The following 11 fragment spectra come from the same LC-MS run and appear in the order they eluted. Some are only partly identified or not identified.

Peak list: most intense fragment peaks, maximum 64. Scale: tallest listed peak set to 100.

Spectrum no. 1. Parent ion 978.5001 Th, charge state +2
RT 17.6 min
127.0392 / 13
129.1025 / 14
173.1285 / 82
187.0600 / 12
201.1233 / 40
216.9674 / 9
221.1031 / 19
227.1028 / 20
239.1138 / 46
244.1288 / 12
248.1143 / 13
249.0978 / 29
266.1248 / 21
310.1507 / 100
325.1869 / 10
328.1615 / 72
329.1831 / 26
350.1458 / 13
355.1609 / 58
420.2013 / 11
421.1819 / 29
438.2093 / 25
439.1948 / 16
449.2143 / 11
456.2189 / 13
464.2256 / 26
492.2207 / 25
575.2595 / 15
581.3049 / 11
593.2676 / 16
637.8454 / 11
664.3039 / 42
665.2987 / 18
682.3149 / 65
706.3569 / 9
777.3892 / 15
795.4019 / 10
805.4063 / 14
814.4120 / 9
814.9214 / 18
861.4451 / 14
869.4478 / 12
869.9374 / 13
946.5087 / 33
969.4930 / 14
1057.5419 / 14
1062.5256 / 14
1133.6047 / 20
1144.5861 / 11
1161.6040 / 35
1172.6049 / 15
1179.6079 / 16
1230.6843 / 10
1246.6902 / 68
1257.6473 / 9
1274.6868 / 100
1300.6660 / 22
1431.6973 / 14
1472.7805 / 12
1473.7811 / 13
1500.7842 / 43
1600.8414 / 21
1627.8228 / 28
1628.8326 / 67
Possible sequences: {"TVQPVHDREVLPEQHTA": 0.99}
Backbone bonds with an ion: 9 of 16 | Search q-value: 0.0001 | Source protein: Allergen (AA0117_g257, A0A177DTM5) | Location: 59-75 | Measured neutral mass: 1954.986 Da
Peak annotations: 310.1507 y3-H2O, 1274.6868 b11, 173.1285 a2, 328.1615 y3, 1246.6902 a11, 1628.8326 b14, 682.3149 y6, 355.1609 int. PEQ, 239.1138 int. HT, 1500.7842 b13, 664.3039 y6-H2O, 201.1233 b2, 1161.6040 b10, 1627.8228 y14, 329.1831 b3, 438.2093 y4-H2O, 492.2207 int. PEQH, 1600.8414 a14, 266.1248 int. QH, 1133.6047 a10, 227.1028 int. PE, 221.1031 int. HT-H2O, 814.9214 b14(2+), 593.2676 int. PEQHT, 439.1948 y4-NH3, 1179.6079 y10, 777.3892 b7, 969.4930 parent-H2O(2+), 1431.6973 y12, 1062.5256 b9, 805.4063 y14-H2O(2+), 1473.7811 a13 M+1, 456.2189 y4, 869.9374 y15-NH3(2+), 1472.7805 a13, 869.4478 y15-H2O(2+), 637.8454 b11(2+), 449.2143 int. PVHD, 1144.5861 b10-NH3, 581.3049 b10(2+), 795.4019 y7, 325.1869 int. VQP, 1257.6473 b11-NH3, 814.4120 y14(2+)

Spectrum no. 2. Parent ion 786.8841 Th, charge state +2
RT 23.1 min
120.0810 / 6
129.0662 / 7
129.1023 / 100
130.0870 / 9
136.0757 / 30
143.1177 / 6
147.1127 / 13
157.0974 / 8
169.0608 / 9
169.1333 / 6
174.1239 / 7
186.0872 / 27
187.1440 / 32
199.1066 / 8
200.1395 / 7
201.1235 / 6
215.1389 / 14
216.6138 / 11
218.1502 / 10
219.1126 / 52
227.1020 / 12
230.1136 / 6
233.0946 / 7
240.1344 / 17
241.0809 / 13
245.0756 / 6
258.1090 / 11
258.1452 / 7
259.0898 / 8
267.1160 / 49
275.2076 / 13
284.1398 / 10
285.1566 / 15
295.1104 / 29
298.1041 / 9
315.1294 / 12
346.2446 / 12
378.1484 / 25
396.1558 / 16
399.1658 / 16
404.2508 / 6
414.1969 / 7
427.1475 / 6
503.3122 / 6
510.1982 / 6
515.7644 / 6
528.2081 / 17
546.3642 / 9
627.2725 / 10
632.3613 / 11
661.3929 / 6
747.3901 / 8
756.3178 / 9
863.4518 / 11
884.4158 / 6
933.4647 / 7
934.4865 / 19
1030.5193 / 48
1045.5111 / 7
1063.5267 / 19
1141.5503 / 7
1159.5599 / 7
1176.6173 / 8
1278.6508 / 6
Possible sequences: {"YMTIEASDDSLKAK via the M+1 peak": 0.99}
Backbone bonds with an ion: 10 of 13 | Source protein: Profilin (AA0117_g692, A0A177DVN9) | Location: 72-85 | Measured neutral mass: 1571.754 Da (M+1 peak)
Peak annotations: 129.1023 y1-H2O, 267.1160 a2, 136.0757 immonium Y, 295.1104 b2, 378.1484 b3-H2O, 1063.5267 y10, 934.4865 y9, 396.1558 b3, 147.1127 y1, 346.2446 y3, 863.4518 y8, 218.1502 y2, 546.3642 y5, 130.0870 y1-NH3, 1176.6173 y11, 1045.5111 y10-H2O, 200.1395 y2-H2O, 661.3929 y6, 201.1235 y2-NH3

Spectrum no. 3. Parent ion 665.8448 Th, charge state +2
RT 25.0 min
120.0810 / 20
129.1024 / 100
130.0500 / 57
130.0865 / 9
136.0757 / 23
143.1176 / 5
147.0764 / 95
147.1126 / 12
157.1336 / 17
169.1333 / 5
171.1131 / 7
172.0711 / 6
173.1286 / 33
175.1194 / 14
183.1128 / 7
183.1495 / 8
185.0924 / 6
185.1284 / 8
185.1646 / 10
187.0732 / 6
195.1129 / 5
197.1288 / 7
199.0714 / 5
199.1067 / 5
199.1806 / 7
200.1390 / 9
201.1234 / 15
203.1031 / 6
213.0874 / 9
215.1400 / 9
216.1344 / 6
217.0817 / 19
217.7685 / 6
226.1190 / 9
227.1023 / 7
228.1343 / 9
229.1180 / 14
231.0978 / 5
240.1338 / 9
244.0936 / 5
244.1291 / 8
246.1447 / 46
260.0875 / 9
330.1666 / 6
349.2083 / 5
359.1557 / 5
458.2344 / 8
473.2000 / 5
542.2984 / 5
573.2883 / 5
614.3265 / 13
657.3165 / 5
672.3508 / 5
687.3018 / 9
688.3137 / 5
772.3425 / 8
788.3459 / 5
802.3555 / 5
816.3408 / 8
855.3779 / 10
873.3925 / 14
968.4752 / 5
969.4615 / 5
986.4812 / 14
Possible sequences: {"AIDNKDDTLVVQ": 0.99}
Backbone bonds with an ion: 8 of 11 | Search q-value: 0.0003 | Measured neutral mass: 1329.675 Da
Peak annotations: 147.0764 y1, 130.0500 y1-NH3, 246.1447 y2, 157.1336 a2, 229.1180 y2-NH3, 873.3925 b8, 986.4812 b9, 855.3779 b8-H2O, 228.1343 y2-H2O, 772.3425 b7, 185.1284 b2, 330.1666 int. DTL, 968.4752 b9-H2O, 657.3165 b6, 542.2984 b5, 473.2000 int. DNKD, 359.1557 int. KDD, 969.4615 b9-NH3

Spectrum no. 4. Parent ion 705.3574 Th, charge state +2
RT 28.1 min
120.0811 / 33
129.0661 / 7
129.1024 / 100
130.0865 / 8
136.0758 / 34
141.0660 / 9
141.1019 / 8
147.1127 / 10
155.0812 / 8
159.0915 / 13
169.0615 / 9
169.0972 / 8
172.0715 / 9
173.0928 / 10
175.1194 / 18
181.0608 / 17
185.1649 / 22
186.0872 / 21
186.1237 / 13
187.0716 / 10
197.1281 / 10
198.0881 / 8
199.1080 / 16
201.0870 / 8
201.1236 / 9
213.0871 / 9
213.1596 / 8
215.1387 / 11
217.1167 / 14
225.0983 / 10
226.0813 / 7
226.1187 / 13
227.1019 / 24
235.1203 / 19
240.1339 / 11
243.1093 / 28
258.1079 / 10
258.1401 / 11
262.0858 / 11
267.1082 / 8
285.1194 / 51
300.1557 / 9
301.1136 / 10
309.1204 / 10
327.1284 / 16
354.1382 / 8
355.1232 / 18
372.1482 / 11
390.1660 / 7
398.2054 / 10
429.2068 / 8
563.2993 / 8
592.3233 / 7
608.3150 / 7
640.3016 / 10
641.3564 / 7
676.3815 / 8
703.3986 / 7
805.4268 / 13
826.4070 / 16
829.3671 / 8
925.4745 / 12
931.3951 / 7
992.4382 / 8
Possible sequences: {"ANGEIVSVNQIHE": 0.99}
Backbone bonds with an ion: 8 of 12 | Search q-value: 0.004 | Measured neutral mass: 1408.700 Da
Peak annotations: 285.1194 y2, 243.1093 b3, 186.0872 b2, 355.1232 b4-NH3, 826.4070 y7, 925.4745 y8, 372.1482 b4, 301.1136 int. NGE, 640.3016 y5, 398.2054 y3, 225.0983 b3-H2O, 169.0615 b2-NH3, 300.1557 int. GEI, 429.2068 int. SVNQ, 354.1382 b4-H2O, 267.1082 y2-H2O, 226.0813 b3-NH3

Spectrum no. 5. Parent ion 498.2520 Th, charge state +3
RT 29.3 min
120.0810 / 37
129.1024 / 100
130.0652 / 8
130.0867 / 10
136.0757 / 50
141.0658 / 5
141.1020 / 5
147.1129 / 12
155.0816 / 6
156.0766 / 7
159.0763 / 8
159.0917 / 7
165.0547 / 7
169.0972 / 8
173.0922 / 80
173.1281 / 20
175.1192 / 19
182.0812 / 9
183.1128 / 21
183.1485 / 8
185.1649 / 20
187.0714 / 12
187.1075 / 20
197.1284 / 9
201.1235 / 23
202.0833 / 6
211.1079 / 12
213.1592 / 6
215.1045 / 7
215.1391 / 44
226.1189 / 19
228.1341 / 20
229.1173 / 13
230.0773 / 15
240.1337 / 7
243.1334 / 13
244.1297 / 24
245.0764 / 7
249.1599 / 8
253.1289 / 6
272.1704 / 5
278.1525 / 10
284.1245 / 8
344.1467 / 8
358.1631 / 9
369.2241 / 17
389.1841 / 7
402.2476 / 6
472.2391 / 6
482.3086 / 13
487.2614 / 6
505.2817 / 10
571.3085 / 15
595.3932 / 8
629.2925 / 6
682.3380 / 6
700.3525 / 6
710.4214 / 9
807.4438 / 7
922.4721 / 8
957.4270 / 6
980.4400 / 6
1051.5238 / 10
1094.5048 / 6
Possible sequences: {"LNDVEDVERHLPG": 0.85, "something else": 0.15}
Backbone bonds with an ion: 5 of 12 | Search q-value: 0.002 | Measured neutral mass: 1491.734 Da
Peak annotations: 173.0922 y2, 228.1341 b2, 211.1079 b2-NH3, 1051.5238 y9, 922.4721 y8, 807.4438 y7, 700.3525 b12-H2O(2+), 155.0816 y2-H2O

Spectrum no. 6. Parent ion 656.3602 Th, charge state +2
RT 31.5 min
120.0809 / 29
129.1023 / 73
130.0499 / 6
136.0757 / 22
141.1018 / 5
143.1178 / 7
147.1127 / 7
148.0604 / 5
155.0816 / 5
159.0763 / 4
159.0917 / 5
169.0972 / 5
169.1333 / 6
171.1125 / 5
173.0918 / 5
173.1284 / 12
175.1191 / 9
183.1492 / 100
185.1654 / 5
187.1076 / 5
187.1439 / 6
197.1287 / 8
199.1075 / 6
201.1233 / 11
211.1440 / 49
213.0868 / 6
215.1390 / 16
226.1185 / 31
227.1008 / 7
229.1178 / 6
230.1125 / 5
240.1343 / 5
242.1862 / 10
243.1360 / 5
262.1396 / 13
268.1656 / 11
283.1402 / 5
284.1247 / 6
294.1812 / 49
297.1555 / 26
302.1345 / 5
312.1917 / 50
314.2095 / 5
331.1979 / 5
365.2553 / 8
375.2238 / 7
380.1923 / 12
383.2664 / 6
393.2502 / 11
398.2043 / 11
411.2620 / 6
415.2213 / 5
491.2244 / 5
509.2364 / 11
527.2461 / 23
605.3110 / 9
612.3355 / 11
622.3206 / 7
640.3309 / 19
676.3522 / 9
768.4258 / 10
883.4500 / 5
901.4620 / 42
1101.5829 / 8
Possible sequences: {"PITVPQATELKD": 0.99}
Backbone bonds with an ion: 7 of 11 | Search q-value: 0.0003 | Source protein: NADP-dependent mannitol dehydrogenase (AA0117_g2788, A0A177DSB2) | Location: 2-13 | Measured neutral mass: 1310.706 Da
Peak annotations: 183.1492 a2, 312.1917 b3, 211.1440 b2, 294.1812 b3-H2O, 901.4620 y8, 226.1185 int. PQ, 297.1555 int. PQA, 527.2461 int. PQATE, 640.3309 int. PQATEL, 215.1390 int. IT, 262.1396 y2, 173.1284 int. TV-CO, 201.1233 int. TV, 398.2043 int. PQAT, 393.2502 b4-H2O, 242.1862 int. LK, 676.3522 y6, 605.3110 y5, 197.1287 int. VP, 1101.5829 y10, 375.2238 y3, 383.2664 a4, 187.1439 int. IT-CO, 169.1333 int. VP-CO, 411.2620 b4, 284.1247 int. ATE-H2O, 883.4500 y8-H2O, 155.0816 int. AT-H2O, 173.0918 int. AT, 243.1360 int. EL, 415.2213 int. ATEL, 302.1345 int. ATE, 314.2095 int. ITV

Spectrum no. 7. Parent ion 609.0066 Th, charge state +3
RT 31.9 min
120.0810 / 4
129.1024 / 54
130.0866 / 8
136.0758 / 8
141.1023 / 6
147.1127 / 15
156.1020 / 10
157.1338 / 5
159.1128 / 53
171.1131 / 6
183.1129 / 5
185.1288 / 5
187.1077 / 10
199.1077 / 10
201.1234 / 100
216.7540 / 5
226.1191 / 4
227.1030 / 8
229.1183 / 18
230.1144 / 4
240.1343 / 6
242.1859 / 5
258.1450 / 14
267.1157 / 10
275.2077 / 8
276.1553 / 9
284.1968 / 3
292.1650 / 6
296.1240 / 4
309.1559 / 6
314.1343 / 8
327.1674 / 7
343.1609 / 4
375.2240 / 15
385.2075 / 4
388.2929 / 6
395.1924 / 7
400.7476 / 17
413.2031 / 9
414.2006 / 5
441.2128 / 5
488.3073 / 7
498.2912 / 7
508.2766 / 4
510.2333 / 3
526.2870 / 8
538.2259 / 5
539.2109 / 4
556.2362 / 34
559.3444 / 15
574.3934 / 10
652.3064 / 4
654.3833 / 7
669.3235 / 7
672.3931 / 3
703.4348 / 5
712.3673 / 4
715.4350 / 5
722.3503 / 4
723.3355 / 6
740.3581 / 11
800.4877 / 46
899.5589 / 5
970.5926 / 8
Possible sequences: {"SVPTQNDIAVPESVLKK": 0.99}
Backbone bonds with an ion: 10 of 16 | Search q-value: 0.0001 | Source protein: 60S ribosomal protein (AA0117_g6745, A0A177D905) | Location: 5-21 | Measured neutral mass: 1823.998 Da
Peak annotations: 129.1024 y1-H2O, 159.1128 a2, 800.4877 y7, 556.2362 int. PTQND, 400.7476 y7(2+), 147.1127 y1, 187.1077 b2, 574.3934 y5, 413.2031 int. VPES, 130.0866 y1-NH3, 526.2870 int. PESVL, 275.2077 y2, 970.5926 y9, 314.1343 int. PES, 654.3833 int. PESVLK, 669.3235 int. PTQNDI, 327.1674 int. PTQ, 388.2929 y3, 309.1559 int. PTQ-H2O, 703.4348 y6, 441.2128 int. PTQN, 899.5589 y8, 414.2006 int. NDIA, 343.1609 int. NDI, 385.2075 b4, 296.1240 int. PES-H2O, 284.1968 int. IAV

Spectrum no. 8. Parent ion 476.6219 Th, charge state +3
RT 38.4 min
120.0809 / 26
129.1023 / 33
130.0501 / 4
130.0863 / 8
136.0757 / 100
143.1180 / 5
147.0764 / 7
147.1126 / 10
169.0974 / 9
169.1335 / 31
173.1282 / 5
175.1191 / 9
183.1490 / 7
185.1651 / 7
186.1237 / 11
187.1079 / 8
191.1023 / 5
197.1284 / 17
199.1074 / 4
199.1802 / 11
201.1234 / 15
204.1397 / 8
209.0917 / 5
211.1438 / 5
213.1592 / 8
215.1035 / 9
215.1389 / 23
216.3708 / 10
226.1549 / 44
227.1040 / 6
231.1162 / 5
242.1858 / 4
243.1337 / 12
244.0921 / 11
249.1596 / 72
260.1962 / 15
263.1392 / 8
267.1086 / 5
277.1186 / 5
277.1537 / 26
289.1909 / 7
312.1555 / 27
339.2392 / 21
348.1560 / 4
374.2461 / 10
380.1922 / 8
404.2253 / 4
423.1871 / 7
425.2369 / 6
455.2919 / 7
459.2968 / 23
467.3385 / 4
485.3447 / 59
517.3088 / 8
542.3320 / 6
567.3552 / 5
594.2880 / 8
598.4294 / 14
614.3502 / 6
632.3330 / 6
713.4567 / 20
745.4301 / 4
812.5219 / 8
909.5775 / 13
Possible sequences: {"LYLEPVDIPKIK": 0.99}
Backbone bonds with an ion: 8 of 11 | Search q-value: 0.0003 | Source protein: Pyruvate carboxylase (AA0117_g6085, A0A177DP67) | Location: 997-1008 | Measured neutral mass: 1426.844 Da
Peak annotations: 136.0757 immonium Y, 249.1596 a2, 485.3447 y4, 129.1023 y1-H2O, 312.1555 int. PVD, 277.1537 b2, 339.2392 int. IPK, 713.4567 y6, 260.1962 y2, 598.4294 y5, 909.5775 y8, 147.1126 y1, 812.5219 y7, 130.0863 y1-NH3, 455.2919 y8(2+), 425.2369 int. PVDI, 567.3552 y10-H2O(2+), 242.1858 y2-H2O

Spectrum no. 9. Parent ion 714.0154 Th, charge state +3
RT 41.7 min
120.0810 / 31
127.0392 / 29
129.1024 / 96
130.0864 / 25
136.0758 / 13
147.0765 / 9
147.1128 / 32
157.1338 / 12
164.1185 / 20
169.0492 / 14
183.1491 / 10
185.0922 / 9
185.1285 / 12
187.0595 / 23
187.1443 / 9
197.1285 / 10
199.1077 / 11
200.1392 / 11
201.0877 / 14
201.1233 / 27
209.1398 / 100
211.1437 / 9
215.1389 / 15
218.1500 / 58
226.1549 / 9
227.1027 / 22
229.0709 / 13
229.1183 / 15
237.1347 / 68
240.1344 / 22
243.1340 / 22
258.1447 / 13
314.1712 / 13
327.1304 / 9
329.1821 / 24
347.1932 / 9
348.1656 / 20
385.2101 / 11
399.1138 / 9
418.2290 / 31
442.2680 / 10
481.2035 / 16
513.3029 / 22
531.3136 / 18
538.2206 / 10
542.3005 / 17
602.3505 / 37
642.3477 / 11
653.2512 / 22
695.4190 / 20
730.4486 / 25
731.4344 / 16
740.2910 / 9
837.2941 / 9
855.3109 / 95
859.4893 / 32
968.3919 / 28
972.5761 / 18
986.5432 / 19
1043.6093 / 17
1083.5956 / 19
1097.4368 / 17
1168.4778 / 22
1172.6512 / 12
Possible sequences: {"HVEDGDSDLEAIEKAIAEAK": 0.99}
Backbone bonds with an ion: 17 of 19 | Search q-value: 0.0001 | Source protein: Transketolase (AA0117_g10741, A0A177DW17) | Location: 217-236 | Measured neutral mass: 2139.024 Da
Peak annotations: 209.1398 a2, 129.1024 y1-H2O, 855.3109 b8, 237.1347 b2, 218.1500 y2, 602.3505 y6, 147.1128 y1, 859.4893 y8, 418.2290 y4, 968.3919 b9, 201.1233 y2-NH3, 730.4486 y7, 130.0864 y1-NH3, 329.1821 y3-H2O, 653.2512 b6, 240.1344 int. EK-H2O, 513.3029 y5-H2O, 243.1340 int. LE, 1168.4778 b11, 348.1656 b3-H2O, 531.3136 y5, 972.5761 y9, 1043.6093 y10, 1097.4368 b10, 481.2035 b4, 229.1183 int. VE, 215.1389 int. LE-CO, 201.0877 int. EA, 258.1447 int. EK, 314.1712 int. LEA, 185.1285 int. AI, 157.1338 int. AI-CO, 1172.6512 y11, 200.1392 y2-H2O, 385.2101 int. AIAE, 442.2680 int. AIEK, 538.2206 b5, 837.2941 b8-H2O, 740.2910 b7, 327.1304 b6(2+), 347.1932 y3

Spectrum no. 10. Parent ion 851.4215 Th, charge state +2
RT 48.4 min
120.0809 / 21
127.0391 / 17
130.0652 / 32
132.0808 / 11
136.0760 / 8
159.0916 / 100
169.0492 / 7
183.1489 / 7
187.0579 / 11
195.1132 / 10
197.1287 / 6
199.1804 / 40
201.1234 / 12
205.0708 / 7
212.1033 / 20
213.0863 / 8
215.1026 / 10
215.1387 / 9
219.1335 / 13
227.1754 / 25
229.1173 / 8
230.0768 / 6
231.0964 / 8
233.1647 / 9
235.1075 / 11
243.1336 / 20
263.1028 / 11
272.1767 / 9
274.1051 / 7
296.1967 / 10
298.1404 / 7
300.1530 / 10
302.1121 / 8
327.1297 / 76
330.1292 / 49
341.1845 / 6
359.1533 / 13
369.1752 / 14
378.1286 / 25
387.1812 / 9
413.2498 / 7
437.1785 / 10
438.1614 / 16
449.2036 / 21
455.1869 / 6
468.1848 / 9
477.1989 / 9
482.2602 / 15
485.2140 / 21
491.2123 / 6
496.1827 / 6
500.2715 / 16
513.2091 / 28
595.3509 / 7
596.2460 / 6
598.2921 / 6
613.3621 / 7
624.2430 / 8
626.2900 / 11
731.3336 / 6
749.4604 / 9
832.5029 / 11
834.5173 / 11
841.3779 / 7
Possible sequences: {"LIADSITEQPNDWIS": 0.80, "something else": 0.20}
Measured neutral mass: 1700.828 Da
Peak annotations: 159.0916 immonium W, 327.1297 int. PND, 199.1804 a2, 513.2091 int. PNDW, 227.1754 b2, 500.2715 b5, 482.2602 b5-H2O, 219.1335 y2, 359.1533 int. TEQ, 201.1234 y2-H2O, 626.2900 int. PNDWI, 300.1530 int. IAD, 274.1051 int. ADS, 841.3779 y7-H2O, 613.3621 b6, 595.3509 b6-H2O, 731.3336 y6, 455.1869 int. QPND

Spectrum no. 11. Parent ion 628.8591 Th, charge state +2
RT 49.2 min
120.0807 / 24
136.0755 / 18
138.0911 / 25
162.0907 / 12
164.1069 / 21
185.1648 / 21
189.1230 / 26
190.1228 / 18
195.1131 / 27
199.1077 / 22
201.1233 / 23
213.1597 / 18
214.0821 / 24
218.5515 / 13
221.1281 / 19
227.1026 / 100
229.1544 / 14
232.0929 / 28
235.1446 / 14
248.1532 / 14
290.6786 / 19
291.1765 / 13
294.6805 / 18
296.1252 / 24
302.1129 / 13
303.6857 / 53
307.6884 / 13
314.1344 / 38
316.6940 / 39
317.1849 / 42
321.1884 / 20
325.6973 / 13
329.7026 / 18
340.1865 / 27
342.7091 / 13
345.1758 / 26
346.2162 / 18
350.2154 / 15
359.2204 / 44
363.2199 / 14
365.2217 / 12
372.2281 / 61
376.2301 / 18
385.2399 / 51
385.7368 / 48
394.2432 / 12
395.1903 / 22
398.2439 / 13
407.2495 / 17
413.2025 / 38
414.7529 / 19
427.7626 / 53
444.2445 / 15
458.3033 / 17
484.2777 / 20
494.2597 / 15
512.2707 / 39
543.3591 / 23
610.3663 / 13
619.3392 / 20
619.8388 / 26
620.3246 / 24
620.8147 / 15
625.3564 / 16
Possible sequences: {"SSGLVPDTVVIVA": 0.35, "something else": 0.65}
Measured neutral mass: 1255.704 Da
Peak annotations: 232.0929 b3, 345.1758 b4, 189.1230 y2, 214.0821 b3-H2O, 444.2445 b5

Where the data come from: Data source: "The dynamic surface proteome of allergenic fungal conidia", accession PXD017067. Sample conditions: organism: Alternaria alternata; material: resting conidia. The digestion used trypsin. Acquired on Q Exactive.